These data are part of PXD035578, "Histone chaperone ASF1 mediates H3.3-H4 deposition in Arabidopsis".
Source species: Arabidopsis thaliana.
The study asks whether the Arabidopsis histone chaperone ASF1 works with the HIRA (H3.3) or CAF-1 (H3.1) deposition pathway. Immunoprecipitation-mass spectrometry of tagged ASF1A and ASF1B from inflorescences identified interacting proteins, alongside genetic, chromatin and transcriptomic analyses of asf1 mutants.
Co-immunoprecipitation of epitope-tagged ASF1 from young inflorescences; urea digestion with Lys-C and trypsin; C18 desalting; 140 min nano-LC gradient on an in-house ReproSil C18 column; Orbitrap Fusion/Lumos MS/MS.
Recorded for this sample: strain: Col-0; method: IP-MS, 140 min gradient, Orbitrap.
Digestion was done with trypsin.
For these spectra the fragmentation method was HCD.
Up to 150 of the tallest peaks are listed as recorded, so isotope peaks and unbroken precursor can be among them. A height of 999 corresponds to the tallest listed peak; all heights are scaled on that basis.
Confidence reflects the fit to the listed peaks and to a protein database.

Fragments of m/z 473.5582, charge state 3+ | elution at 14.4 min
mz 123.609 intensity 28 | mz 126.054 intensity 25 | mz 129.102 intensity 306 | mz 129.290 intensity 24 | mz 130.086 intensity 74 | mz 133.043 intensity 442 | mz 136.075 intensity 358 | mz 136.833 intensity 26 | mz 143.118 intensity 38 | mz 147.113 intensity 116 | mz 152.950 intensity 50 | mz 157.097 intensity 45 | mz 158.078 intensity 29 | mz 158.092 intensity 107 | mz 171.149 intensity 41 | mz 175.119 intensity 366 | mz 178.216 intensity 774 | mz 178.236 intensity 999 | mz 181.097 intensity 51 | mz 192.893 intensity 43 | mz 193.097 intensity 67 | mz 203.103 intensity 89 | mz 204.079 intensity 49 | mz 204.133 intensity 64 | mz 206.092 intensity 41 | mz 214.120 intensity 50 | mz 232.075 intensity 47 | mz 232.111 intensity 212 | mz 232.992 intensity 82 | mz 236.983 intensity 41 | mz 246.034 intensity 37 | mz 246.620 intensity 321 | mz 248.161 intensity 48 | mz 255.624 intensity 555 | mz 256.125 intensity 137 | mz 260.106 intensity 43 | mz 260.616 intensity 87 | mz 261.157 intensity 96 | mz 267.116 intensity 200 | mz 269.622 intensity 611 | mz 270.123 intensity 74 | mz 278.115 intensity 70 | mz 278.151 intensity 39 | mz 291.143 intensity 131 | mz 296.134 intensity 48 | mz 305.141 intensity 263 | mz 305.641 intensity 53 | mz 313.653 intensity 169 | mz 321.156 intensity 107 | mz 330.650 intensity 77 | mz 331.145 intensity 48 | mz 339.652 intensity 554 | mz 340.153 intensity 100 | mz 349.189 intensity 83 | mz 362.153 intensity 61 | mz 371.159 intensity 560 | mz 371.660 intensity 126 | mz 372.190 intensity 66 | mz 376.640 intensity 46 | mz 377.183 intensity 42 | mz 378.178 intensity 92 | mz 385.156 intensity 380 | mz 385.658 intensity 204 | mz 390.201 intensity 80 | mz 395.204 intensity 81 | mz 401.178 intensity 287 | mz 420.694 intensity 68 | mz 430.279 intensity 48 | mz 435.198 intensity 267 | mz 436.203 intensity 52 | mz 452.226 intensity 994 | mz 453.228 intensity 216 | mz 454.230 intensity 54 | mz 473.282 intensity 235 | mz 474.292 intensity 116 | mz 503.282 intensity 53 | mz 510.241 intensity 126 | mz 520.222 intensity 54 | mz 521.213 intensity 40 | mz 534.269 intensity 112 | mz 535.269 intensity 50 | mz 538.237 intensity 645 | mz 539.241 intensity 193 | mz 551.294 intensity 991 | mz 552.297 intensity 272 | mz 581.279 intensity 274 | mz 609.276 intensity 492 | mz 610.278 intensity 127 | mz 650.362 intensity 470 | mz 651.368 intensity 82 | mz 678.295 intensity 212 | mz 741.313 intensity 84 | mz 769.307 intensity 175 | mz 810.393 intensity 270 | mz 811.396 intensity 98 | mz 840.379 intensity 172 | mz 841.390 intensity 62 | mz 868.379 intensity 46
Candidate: ERDHAC[Carbamidomethyl]VVGGYR
How sure: 99%
PTMs: carbamidomethylation on C6 | Chemical formula: C58H91N21O19S | Precursor error: +0.5 ppm | Cleavages seen: 8 of 11 | Measured neutral mass: 1417.653 Da | Cleavage: one end was not made by the enzyme
Peaks accounted for:
y_4 452.226
y_5 551.294
b_4 538.237
b_4++ 269.622
b_5 609.276
y_6 650.362
Imm-C(cam) 133.043
b_6++ 385.156
y_1 175.119
Imm-Y 136.075
int(VG-CO) 129.102
b_3 401.178
a_5 581.279
y_5 13C 552.297
y_7 810.393
y_4-NH3 435.198
b_5++ 305.141
y_4 13C 453.228
int(C[Carbamidomethyl]V-CO) 232.111
b_6++ 13C 385.658
b_4 13C 539.241
b_6 769.307
a_7 840.379
b_5 13C 610.278
a_4 510.241
y_5-NH3 534.269
y_1-NH3 158.092
y_2-NH3 321.156
y_7 13C 811.396
y_3-NH3 378.178
b_4-H2O++ 260.616
a_6 741.313
y_6 13C 651.368
y_3 395.204
b_4++ 13C 270.123
int(GGY) 278.115
b_4-H2O 520.222
y_4 13C2 454.230
b_5++ 13C 305.641
y_4-NH3 13C 436.203
y_5-NH3 13C 535.269
int(VGG) 214.120
int(AC[Carbamidomethyl]-CO) 204.079
b_5-H2O++ 296.134
int(AC[Carbamidomethyl]V) 331.145
int(AC[Carbamidomethyl]) 232.075
b_6-NH3++ 376.640
b_7 868.379
int(VG) 157.097
int(C[Carbamidomethyl]V) 260.106
int(VGGY) 377.183
b_4-NH3 521.213